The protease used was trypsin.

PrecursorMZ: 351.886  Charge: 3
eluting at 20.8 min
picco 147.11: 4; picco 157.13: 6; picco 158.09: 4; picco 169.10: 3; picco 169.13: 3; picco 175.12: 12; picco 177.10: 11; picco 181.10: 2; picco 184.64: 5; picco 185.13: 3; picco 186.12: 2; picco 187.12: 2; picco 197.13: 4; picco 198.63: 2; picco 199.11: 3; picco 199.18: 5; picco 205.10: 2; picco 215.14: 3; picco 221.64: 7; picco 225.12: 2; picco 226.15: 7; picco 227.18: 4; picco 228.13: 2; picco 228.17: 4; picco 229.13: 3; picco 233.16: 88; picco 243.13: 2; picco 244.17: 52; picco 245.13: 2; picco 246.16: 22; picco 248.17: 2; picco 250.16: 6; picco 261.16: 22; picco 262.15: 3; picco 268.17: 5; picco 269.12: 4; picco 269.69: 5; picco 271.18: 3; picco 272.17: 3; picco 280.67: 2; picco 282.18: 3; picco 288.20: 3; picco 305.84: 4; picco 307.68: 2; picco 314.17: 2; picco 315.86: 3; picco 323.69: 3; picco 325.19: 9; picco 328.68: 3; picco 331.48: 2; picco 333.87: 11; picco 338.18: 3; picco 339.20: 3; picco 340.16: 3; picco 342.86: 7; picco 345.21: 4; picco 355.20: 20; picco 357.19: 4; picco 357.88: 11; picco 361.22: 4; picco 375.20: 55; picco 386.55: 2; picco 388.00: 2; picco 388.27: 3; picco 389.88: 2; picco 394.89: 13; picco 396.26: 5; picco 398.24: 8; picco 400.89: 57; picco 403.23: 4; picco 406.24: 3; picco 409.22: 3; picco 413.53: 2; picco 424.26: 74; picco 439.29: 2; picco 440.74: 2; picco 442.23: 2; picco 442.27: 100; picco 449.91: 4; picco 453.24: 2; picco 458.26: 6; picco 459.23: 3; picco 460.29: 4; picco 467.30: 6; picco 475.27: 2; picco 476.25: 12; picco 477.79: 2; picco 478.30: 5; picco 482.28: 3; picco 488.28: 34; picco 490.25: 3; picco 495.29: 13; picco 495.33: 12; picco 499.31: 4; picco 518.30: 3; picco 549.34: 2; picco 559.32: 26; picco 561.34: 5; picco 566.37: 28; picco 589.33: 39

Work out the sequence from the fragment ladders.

The neutral mass of the precursor (m/z 351.886, 3+) is 1052.636 Da.

Reading from the C-terminal end, the y series starts at water plus a proton (19.018):
y1 175.12: +156.10 = R
y2 246.16: +71.04 = A
y3 375.20: +129.04 = E
y4 488.28: +113.08 = L/I
y5 559.32: +71.04 = A
End of the y ladder to MH+: 494.32 = an unresolved gap

b ions in order from the N-terminus, measured from a proton (1.007):
b2 228.17: +227.16 = a gap, perhaps K + V
b4 396.26: +168.09 = a gap, perhaps A + P
b5 495.33: +99.07 = V
b6 566.37: +71.04 = A

From these steps alone: (227.16 Da)(168.09 Da)VALEAR. I and L are not distinguished.

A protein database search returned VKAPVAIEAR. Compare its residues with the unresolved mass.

The gap of 227.16 is VK, calculated 227.163.
The gap of 168.09 is AP, calculated 168.090.
The whole peptide comes to 1052.634 Da, against 1052.636 measured.

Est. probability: 99%
Fragment matches:
  158.09 y1-NH3
  175.12 y1
  198.63 b4²⁺
  228.17 b2
  229.13 y2-NH3
  246.16 y2
  248.17 b5²⁺
  268.17 int APV
  282.18 b3-NH3
  314.17 int AIE
  339.20 int APVA
  357.19 y3-H2O
  375.20 y3
  396.26 b4
  477.79 y9²⁺
  478.30 b5-NH3
  488.28 y4
  495.33 b5
  549.34 b6-NH3
  559.32 y5
  566.37 b6